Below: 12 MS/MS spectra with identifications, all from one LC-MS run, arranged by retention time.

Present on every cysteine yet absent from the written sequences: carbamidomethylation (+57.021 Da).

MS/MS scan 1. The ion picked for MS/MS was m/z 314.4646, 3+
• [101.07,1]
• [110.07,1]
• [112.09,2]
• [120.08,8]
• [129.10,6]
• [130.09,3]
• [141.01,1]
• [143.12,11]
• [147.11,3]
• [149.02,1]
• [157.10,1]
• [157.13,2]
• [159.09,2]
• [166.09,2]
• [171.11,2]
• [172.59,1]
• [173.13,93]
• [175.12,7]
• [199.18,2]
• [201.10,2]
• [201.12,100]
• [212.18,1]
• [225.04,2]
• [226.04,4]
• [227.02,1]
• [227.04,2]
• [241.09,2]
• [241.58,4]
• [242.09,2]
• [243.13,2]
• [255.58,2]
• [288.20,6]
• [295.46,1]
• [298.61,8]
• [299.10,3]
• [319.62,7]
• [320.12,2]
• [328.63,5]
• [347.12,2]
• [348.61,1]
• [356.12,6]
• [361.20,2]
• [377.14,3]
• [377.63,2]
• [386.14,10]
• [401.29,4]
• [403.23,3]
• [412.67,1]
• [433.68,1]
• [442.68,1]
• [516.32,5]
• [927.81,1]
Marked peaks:
- 112.09: Imm-R-NH3
- 143.12: a_2
- 159.09: Imm-W
- 171.11: b_2
- 172.59: y_2-NH3++
- 175.12: y_1
- 295.46: y_7+++
- 319.62: y_5-H2O++
- 320.12: y_5-NH3++
- 328.63: y_5++
- 361.20: y_2
- 377.14: y_6-H2O++
- 377.63: y_6-NH3++
- 386.14: y_6++
- 433.68: y_7-H2O++
- 442.68: y_7++
Potential peptides:
* GLDGEAWR + a calcium ion in place of two protons (+37.947 Da) (site open) (prob. 0.90)
Protein's organism: Marchantia polymorpha | Observed mass: 940.372 Da

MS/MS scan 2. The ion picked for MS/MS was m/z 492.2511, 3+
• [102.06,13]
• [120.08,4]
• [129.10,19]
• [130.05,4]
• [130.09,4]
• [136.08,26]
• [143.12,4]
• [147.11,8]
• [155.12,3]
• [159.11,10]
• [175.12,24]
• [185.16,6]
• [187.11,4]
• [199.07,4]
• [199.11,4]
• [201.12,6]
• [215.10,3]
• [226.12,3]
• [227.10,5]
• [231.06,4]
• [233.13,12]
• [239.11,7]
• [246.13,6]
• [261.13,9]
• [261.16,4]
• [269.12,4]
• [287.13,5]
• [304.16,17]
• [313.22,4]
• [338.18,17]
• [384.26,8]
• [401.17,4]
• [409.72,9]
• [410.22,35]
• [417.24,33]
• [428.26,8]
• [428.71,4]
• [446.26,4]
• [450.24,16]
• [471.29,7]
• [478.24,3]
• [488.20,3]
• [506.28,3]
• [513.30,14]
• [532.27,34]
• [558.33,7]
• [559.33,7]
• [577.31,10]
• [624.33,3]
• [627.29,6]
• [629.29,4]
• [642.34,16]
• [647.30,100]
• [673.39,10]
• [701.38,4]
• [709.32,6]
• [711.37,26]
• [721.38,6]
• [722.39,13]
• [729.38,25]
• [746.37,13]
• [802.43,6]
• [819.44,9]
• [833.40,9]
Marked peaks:
- 175.12: y_1
- 215.10: internal-VD
- 231.06: internal-DD
- 287.13: y_2-NH3
- 304.16: y_2
- 313.22: b_3
- 384.26: b_4
- 401.17: internal-AAEE
- 417.24: y_3
- 513.30: b_5
- 532.27: y_4
- 624.33: b_6-H2O
- 629.29: y_5-H2O
- 642.34: b_6
- 647.30: y_5
- 701.38: a_7
- 711.37: b_7-H2O
- 729.38: b_7
- 746.37: y_6
- 833.40: y_7
Potential peptides:
* KLAAEESVDDIER (prob. 0.99)
Chemical formula: C61H103N17O25 | Protein's organism: Marchantia polymorpha | Observed mass: 1473.731 Da | Order not fixed by the main ion series: K1-A3

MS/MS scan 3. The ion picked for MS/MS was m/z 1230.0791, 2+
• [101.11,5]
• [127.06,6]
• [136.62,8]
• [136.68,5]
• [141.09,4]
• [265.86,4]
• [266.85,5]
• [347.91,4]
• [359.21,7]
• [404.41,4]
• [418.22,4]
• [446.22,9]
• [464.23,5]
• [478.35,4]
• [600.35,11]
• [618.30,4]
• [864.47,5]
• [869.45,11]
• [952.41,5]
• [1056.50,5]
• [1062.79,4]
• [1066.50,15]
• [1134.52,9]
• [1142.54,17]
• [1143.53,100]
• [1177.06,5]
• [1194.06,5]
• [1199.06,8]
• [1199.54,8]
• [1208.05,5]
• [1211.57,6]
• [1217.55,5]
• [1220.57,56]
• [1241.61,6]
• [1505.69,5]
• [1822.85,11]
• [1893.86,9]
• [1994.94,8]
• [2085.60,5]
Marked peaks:
- 359.21: y_3
- 446.22: b_5-H2O
- 464.23: b_5
- 600.35: y_5
- 618.30: b_7-H2O
- 869.45: y_8
- 1134.52: y_22-NH3++
- 1142.54: y_11
- 1220.57: parent-NH3++
- 1241.61: y_12
- 1505.69: y_14
Potential peptides:
* ATPGHTAGCVTYVSGEGPDQISPR isolated at M+2 (prob. 0.90)
Chemical formula: C103H161N31O37S | Observed mass: 2458.144 Da (M+2 peak) | Order not fixed by the main ion series: A1-H5, T6-V10, T11-Y12, S14-E16, G17-D19, Q20-I21, S22-R24

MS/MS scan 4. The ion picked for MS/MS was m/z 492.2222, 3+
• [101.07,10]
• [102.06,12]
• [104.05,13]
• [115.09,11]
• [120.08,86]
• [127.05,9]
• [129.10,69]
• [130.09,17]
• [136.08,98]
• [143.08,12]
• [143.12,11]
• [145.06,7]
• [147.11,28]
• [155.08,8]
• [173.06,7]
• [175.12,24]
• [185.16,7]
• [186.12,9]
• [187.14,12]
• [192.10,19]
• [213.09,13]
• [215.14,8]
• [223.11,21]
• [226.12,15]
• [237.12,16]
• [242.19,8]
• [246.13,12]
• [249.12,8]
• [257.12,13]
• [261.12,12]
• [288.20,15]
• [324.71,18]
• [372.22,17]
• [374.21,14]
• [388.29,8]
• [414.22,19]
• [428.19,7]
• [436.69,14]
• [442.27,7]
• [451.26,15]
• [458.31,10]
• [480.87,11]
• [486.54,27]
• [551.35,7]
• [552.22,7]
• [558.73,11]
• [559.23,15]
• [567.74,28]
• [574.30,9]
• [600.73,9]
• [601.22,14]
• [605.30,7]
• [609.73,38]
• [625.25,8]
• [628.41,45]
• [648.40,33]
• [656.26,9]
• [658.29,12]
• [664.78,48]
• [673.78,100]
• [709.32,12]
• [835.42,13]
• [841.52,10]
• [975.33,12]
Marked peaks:
- 101.07: Imm-Q
- 120.08: Imm-F
- 129.10: y_1-H2O
- 130.09: y_1-NH3
- 136.08: Imm-Y
- 147.11: y_1
- 213.09: internal-PD
- 226.12: internal-PQ
- 372.22: y_3
- 436.69: y_7++
- 486.54: parent-NH3+++
- 552.22: b_9++
- 558.73: y_9-H2O++
- 559.23: y_9-NH3++
- 567.74: y_9++
- 625.25: y_10++
- 656.26: b_11-NH3++
- 664.78: b_11++
- 673.78: y_11++
Potential peptides:
* KPDFDAYIDPQK with a calcium ion in place of two protons (+37.947 Da) (unlocalised) (prob. 0.90)
Protein's organism: Marchantia polymorpha | Observed mass: 1473.645 Da

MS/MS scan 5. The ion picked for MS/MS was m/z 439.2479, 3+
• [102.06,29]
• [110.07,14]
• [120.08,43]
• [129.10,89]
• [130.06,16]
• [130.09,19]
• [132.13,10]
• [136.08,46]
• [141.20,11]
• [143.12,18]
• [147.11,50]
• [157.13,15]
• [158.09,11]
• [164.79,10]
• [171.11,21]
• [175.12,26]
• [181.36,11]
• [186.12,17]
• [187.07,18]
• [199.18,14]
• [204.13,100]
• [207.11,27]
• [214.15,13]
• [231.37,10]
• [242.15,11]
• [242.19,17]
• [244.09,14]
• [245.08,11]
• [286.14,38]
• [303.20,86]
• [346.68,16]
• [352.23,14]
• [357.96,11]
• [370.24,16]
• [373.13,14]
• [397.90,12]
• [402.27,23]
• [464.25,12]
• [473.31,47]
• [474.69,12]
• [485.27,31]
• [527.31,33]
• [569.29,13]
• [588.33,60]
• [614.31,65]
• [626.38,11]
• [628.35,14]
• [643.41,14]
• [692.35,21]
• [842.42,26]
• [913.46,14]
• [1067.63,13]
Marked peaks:
- 102.06: Imm-E
- 129.10: y_1-H2O
- 130.09: y_1-NH3
- 143.12: internal-AV-CO
- 147.11: y_1
- 171.11: internal-AV
- 186.12: y_2-H2O
- 187.07: internal-DA
- 204.13: y_2
- 214.15: internal-LQ-CO
- 242.15: internal-LQ
- 242.19: b_2
- 244.09: internal-QD
- 245.08: internal-DE
- 286.14: internal-DAV
- 303.20: y_3
- 352.23: b_3-H2O
- 370.24: b_3
- 373.13: internal-QDE
- 402.27: y_4
- 464.25: y_9-H2O++
- 473.31: y_5
- 485.27: b_4
- 588.33: y_6
- 614.31: b_5
- 842.42: b_7
- 913.46: b_8
Potential peptides:
* KLQDELDAVVGK isolated at M+1 (prob. 0.99)
Chemical formula: C57H99N15O20 | Protein's organism: Marchantia polymorpha | Observed mass: 1314.722 Da (M+1 peak) | Order not fixed by the main ion series: K1-L2

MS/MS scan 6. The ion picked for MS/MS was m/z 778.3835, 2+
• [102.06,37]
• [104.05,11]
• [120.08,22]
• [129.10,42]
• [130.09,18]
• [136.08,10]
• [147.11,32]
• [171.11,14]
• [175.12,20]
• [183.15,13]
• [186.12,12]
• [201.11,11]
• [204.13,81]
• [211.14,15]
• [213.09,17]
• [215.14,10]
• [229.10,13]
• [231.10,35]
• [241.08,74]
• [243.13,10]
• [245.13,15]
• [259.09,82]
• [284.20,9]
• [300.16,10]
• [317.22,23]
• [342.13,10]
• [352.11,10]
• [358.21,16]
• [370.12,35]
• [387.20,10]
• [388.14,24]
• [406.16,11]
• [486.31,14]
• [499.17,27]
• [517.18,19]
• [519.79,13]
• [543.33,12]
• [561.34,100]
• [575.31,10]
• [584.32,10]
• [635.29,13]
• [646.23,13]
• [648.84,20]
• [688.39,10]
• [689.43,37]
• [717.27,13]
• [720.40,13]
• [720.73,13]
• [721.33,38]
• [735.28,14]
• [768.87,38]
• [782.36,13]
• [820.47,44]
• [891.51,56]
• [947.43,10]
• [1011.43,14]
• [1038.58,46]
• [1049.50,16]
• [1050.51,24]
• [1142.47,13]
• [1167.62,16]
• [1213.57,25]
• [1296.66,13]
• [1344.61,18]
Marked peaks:
- 102.06: a_1
- 104.05: Imm-M
- 120.08: Imm-F
- 129.10: y_1-H2O
- 130.09: y_1-NH3
- 147.11: y_1
- 171.11: internal-IG
- 186.12: y_2-H2O
- 204.13: y_2
- 231.10: a_2
- 241.08: b_2-H2O
- 245.13: internal-PF
- 259.09: b_2
- 317.22: y_3
- 358.21: internal-PFI
- 370.12: b_3-H2O
- 388.14: b_3
- 406.16: internal-EEF
- 486.31: internal-KPFI
- 499.17: b_4-H2O
- 517.18: b_4
- 519.79: y_9++
- 561.34: y_5
- 575.31: y_10-H2O++
- 584.32: y_10++
- 646.23: b_5-H2O
- 648.84: y_11++
- 689.43: y_6
- 717.27: b_6-H2O
- 735.28: b_6
- 768.87: parent-H2O++
- 820.47: y_7
- 891.51: y_8
- 1038.58: y_9
- 1167.62: y_10
- 1296.66: y_11
Potential peptides:
* EEEEFAMKPFIGK isolated at M+1 (prob. 0.99)
Chemical formula: C71H107N15O22S | Observed mass: 1554.752 Da (M+1 peak) | Order not fixed by the main ion series: P9-F10

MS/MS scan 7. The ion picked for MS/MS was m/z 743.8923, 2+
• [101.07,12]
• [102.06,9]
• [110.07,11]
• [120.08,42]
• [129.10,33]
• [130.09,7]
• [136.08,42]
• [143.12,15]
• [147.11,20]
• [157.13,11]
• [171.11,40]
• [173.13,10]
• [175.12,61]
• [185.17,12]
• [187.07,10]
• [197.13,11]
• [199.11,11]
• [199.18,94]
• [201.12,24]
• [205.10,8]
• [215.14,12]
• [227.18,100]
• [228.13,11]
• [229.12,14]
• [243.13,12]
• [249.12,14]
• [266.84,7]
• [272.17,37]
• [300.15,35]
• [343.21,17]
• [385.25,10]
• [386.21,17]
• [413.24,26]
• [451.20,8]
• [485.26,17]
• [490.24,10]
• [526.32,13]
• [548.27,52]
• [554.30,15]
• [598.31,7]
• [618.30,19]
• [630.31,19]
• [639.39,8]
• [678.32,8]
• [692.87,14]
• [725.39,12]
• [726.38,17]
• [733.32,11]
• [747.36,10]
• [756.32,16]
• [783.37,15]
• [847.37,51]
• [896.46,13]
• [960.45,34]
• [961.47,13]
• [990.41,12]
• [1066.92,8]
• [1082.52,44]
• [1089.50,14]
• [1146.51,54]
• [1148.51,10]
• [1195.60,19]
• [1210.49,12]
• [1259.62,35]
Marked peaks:
- 101.07: Imm-Q
- 102.06: Imm-E
- 143.12: internal-LG-CO
- 171.11: internal-LG
- 175.12: y_1
- 187.07: internal-GE
- 199.18: a_2
- 215.14: internal-EL-CO
- 227.18: b_2
- 228.13: internal-LN
- 243.13: internal-EL
- 272.17: y_2
- 300.15: internal-LGE
- 343.21: y_3
- 413.24: internal-LLGE
- 490.24: y_4
- 526.32: b_5
- 554.30: y_5-CH4SO
- 618.30: y_5
- 630.31: y_11++
- 733.32: y_6
- 783.37: y_7-CH4SO
- 847.37: y_7
- 896.46: y_8-CH4SO
- 960.45: y_8
- 1082.52: y_10-CH4SO
- 1089.50: y_9
- 1146.51: y_10
- 1195.60: y_11-CH4SO
- 1259.62: y_11
Potential peptides:
* LLLGELNDQM(ox)APR isolated at M+1 (prob. 0.99)
Chemical formula: C63H108N18O21S | Observed mass: 1485.770 Da (M+1 peak) | Order not fixed by the main ion series: none

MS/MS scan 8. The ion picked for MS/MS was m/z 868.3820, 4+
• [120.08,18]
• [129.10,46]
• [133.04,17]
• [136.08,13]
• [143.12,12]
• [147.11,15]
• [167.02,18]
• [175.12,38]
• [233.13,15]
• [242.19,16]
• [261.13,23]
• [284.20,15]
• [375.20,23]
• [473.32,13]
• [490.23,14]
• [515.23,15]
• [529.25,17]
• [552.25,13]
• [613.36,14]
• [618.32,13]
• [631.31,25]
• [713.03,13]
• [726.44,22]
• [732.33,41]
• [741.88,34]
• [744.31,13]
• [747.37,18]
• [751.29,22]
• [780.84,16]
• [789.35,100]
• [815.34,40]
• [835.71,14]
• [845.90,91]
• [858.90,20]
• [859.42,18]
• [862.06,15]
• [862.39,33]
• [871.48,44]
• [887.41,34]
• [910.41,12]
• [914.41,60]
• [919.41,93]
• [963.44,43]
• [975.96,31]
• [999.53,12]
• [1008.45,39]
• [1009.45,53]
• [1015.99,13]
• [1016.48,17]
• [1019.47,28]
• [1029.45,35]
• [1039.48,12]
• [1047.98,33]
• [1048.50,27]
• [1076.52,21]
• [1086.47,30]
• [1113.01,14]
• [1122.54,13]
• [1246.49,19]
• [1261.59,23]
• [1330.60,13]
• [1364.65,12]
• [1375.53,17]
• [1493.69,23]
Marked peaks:
- 120.08: Imm-F
- 133.04: Imm-C(cam)
- 175.12: y_1
- 233.13: internal-IM(ox)-CO
- 261.13: internal-IM(ox)
- 375.20: y_3
- 490.23: y_4
- 515.23: b_9++
- 618.32: y_5
- 631.31: y_12++
- 732.33: y_14++
- 744.31: b_6
- 747.37: y_6
- 751.29: b_14-H2O++
- 780.84: y_15-NH3++
- 789.35: y_15++
- 815.34: b_7
- 845.90: y_16++
- 862.39: y_7
- 887.41: y_17-CH4SO++
- 910.41: y_17-H2O++
- 914.41: b_8
- 919.41: y_17++
- 963.44: y_8
- 975.96: y_18++
- 1015.99: y_20-CH4SO++
- 1016.48: y_20-CH4SO++ M+1
- 1019.47: y_19++
- 1029.45: b_9
- 1039.48: y_20-NH3++
- 1047.98: y_20++
- 1076.52: y_9
- 1086.47: b_10
- 1246.49: b_11
- 1261.59: y_12
- 1375.53: b_12
Potential peptides:
* LAFHDCAVDGCEGSIM(ox)LNSDGGAITDEKDAER isolated at M+1 (prob. 0.99)
Chemical formula: C140H221N41O56S3 | Protein's organism: Marchantia polymorpha | Observed mass: 3469.499 Da (M+1 peak) | Order not fixed by the main ion series: L1-C6, S19-D20, G21-A23, A30-E31

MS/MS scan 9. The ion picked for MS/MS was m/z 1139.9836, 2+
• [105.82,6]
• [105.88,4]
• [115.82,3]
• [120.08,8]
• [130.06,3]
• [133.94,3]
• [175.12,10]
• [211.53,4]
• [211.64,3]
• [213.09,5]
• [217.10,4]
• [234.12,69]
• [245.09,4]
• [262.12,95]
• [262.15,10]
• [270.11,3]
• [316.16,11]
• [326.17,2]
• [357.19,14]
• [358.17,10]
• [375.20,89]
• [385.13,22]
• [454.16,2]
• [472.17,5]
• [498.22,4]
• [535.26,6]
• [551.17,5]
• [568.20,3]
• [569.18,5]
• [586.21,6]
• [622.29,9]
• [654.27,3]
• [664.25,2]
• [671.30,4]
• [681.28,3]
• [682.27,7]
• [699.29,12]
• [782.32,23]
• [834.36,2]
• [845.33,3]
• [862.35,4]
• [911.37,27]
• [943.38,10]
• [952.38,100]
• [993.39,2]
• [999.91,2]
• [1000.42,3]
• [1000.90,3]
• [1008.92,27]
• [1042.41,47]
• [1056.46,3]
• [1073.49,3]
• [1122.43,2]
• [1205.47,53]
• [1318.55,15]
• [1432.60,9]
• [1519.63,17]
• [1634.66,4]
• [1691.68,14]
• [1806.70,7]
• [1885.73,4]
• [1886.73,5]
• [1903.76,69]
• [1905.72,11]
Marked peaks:
- 120.08: Imm-F
- 175.12: y_1
- 213.09: internal-PD
- 234.12: a_2
- 245.09: b_2-NH3
- 262.12: b_2
- 262.15: y_2
- 270.11: internal-PDG
- 326.17: internal-LPD
- 357.19: b_3-H2O
- 358.17: b_3-NH3
- 375.20: b_3
- 385.13: internal-PDGD
- 472.17: internal-PDGDS
- 535.26: y_4
- 586.21: internal-PDGDSN
- 622.29: y_5
- 782.32: y_6
- 911.37: y_7
- 943.38: b_9-NH3
- 952.38: y_16++
- 999.91: y_17-H2O++
- 1000.42: y_17-NH3++
- 1008.92: y_17++
- 1042.41: y_8
- 1056.46: b_10-NH3
- 1073.49: b_10
- 1205.47: y_9
- 1318.55: y_10
- 1432.60: y_11
- 1519.63: y_12
- 1634.66: y_13
- 1691.68: y_14
- 1806.70: y_15
Potential peptides:
* NFLPDGDSNLYMECSCLSR isolated at M+1 (prob. 0.99)
Chemical formula: C94H144N26O34S3 | Observed mass: 2277.953 Da (M+1 peak) | Order not fixed by the main ion series: N1-F2, C16-L17

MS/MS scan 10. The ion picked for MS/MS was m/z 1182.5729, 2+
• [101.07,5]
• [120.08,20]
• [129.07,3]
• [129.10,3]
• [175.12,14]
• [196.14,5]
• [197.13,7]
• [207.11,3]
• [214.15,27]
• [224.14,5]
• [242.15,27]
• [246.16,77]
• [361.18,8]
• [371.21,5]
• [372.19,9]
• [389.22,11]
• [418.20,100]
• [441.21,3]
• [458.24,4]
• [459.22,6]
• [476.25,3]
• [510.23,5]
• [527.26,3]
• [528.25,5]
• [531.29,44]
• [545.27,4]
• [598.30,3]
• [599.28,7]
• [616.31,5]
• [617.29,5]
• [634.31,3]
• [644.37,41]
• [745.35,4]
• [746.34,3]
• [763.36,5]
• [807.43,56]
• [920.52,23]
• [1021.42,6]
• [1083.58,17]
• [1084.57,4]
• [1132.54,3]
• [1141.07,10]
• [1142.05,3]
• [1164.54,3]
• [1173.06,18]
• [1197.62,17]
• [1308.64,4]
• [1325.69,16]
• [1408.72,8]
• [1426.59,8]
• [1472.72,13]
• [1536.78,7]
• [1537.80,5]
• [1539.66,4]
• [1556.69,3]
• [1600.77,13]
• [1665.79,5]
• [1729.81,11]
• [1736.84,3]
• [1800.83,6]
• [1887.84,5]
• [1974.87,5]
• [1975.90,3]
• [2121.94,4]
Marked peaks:
- 101.07: a_1
- 120.08: Imm-F
- 175.12: y_1
- 214.15: a_2
- 224.14: b_2-H2O
- 242.15: b_2
- 246.16: y_2
- 361.18: y_3
- 371.21: b_3-H2O
- 372.19: b_3-NH3
- 389.22: b_3
- 418.20: y_4
- 458.24: b_4-H2O
- 459.22: b_4-NH3
- 476.25: b_4
- 531.29: y_5
- 545.27: b_5-H2O
- 616.31: b_6-H2O
- 617.29: b_6-NH3
- 644.37: y_6
- 745.35: b_7-H2O
- 746.34: b_7-NH3
- 763.36: b_7
- 807.43: y_7
- 920.52: y_8
- 1021.42: b_9-NH3
- 1083.58: y_9
- 1173.06: parent-H2O++
- 1197.62: y_10
- 1308.64: y_11-NH3
- 1325.69: y_11
- 1408.72: y_12-CH4SO
- 1426.59: b_12-NH3
- 1472.72: y_12
- 1536.78: y_13-CH4SO
- 1556.69: b_13
- 1600.77: y_13
- 1729.81: y_14
Potential peptides:
* QIFSSAEQM(ox)QNYIYLIGDAR isolated at M+1 (prob. 0.99)
Chemical formula: C104H159N27O34S | Protein's organism: Marchantia polymorpha | Observed mass: 2363.131 Da (M+1 peak) | Order not fixed by the main ion series: Q1-I2, S5-A6

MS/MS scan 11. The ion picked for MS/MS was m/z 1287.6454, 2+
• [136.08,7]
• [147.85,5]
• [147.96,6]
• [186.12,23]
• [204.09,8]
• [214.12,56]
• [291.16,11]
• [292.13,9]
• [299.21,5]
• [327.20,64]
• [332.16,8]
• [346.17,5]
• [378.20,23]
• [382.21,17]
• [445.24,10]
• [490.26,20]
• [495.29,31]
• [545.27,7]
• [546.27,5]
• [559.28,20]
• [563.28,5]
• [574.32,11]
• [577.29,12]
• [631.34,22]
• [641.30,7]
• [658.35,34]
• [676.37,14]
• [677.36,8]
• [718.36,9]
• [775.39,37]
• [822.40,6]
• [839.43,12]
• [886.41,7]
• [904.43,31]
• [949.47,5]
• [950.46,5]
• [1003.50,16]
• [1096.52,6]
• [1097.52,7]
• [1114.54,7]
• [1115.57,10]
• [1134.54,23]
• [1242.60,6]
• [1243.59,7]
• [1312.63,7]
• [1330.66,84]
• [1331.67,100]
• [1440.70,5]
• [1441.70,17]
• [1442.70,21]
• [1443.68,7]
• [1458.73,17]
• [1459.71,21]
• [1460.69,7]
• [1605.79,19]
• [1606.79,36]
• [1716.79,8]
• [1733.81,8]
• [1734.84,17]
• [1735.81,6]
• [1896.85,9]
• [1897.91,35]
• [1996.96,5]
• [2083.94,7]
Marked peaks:
- 136.08: Imm-Y
- 186.12: a_2
- 214.12: b_2
- 291.16: y_3
- 292.13: internal-YQ
- 299.21: a_3
- 327.20: b_3
- 378.20: y_4
- 490.26: b_4
- 559.28: b_5-H2O
- 574.32: y_6
- 577.29: b_5
- 631.34: y_7
- 658.35: b_6-H2O
- 676.37: b_6
- 718.36: y_8
- 775.39: y_9
- 822.40: b_7-NH3
- 839.43: b_7
- 904.43: y_10
- 949.47: b_8-H2O
- 950.46: b_8-NH3
- 1003.50: y_11
- 1097.52: b_9-NH3
- 1134.54: y_12
- 1242.60: b_10
- 1330.66: y_14
- 1331.67: y_14 M+1
- 1440.70: y_15-H2O
- 1441.70: y_15-NH3
- 1442.70: y_15-NH3 M+1
- 1458.73: y_15
- 1605.79: y_16
- 1606.79: y_16 M+1
Potential peptides:
* NVIYSVYQFQPVMVEGSGPVSGSK isolated at M+2 (prob. 0.90)
* NVIYSVYQ(deam)FQPVMVEGSGPVSGSK isolated at M+1 (prob. 0.05)
Chemical formula: C116H178N28O36S | Protein's organism: Marchantia polymorpha | Observed mass: 2573.276 Da (M+2 peak) | Order not fixed by the main ion series: N1-V2, P11-V12, P19-V20, G22-K24

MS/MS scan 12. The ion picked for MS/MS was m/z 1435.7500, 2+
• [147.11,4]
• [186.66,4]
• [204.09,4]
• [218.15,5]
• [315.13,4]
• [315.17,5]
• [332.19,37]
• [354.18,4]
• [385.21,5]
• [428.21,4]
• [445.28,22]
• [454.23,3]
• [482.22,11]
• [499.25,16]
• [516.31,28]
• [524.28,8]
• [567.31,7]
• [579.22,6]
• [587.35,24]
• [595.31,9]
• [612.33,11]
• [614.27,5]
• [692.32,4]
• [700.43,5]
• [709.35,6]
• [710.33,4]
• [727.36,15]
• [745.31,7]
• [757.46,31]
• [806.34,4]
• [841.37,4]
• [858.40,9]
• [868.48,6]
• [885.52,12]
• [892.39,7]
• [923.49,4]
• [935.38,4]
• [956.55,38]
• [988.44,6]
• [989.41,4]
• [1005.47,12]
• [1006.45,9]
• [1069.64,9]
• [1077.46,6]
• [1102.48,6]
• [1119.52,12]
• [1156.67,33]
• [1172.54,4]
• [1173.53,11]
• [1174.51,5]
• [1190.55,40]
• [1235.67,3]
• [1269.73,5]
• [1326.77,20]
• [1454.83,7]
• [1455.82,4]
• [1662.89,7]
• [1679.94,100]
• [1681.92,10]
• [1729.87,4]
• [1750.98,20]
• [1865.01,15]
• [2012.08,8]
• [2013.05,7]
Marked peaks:
- 147.11: y_1
- 218.15: y_2
- 315.13: internal-AEN
- 315.17: y_3-NH3
- 332.19: y_3
- 354.18: internal-PQQ
- 385.21: b_4
- 428.21: internal-AENI
- 445.28: y_4
- 482.22: b_5-NH3
- 499.25: b_5
- 516.31: y_5
- 587.35: y_6
- 595.31: b_6-NH3
- 612.33: b_6
- 700.43: y_7
- 709.35: b_7-H2O
- 727.36: b_7
- 757.46: y_8
- 841.37: b_8-NH3
- 858.40: b_8
- 868.48: y_9-NH3
- 885.52: y_9
- 956.55: y_10
- 988.44: b_9-NH3
- 1005.47: b_9
- 1069.64: y_11
- 1102.48: b_10-NH3
- 1119.52: b_10
- 1156.67: y_12
- 1172.54: b_11-H2O
- 1173.53: b_11-NH3
- 1190.55: b_11
- 1326.77: y_14
- 1454.83: y_15
- 1679.94: y_17
- 1750.98: y_18
- 1865.01: y_19
- 2012.08: y_20
Potential peptides:
* IAAENIDMFNAPQQGISIAQGLAAINAK isolated at M+1 (prob. 0.99)
Chemical formula: C125H205N35O40S | Protein's organism: Marchantia polymorpha | Observed mass: 2869.485 Da (M+1 peak) | Order not fixed by the main ion series: I1-E4, P12-Q13, G15-I16

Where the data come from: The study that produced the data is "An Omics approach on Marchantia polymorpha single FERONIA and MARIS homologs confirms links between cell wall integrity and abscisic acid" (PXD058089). The material is from Marchantia polymorpha. Proteins were subjected to digestion with trypsin. Measured on Q Exactive Plus (HCD).